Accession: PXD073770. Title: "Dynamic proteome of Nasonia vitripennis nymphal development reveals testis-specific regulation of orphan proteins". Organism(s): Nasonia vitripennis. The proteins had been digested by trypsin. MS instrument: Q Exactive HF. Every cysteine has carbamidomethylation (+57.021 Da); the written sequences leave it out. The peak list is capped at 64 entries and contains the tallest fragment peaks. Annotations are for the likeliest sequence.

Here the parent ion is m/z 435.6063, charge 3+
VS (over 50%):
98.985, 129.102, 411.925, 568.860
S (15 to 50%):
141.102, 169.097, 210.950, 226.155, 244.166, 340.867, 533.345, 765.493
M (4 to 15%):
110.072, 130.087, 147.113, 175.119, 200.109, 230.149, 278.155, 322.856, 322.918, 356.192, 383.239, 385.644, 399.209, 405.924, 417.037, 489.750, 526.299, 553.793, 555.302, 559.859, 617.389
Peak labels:
* 147.11 = y1+ +K
* 244.17 = y2+ +P
* 765.49 = y7+
* 533.35 = y10++ +ATK
* 568.86 = y11++ +A
* 617.39 = y12++ +P
* 411.93 = y12+++
* 169.10 = b2+ +AP
* 383.24 = b8++
* 129.10 = y1-H2O+
* 130.09 = y1-NH3+
* 226.16 = y2-H2O+
* 559.86 = y11-H2O++
* 141.10 = a2+
* 230.15 = int(TK)
Candidate sequences: {"APAATKPKAPKPK": "confident, 99%"}
Formula: C60H105N17O15; Monoisotopic mass: 1303.7976 Da; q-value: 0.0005; Observed mass: 1303.797 Da; Residues whose order the peaks leave open: A4-K6, P7-K8, A9-K11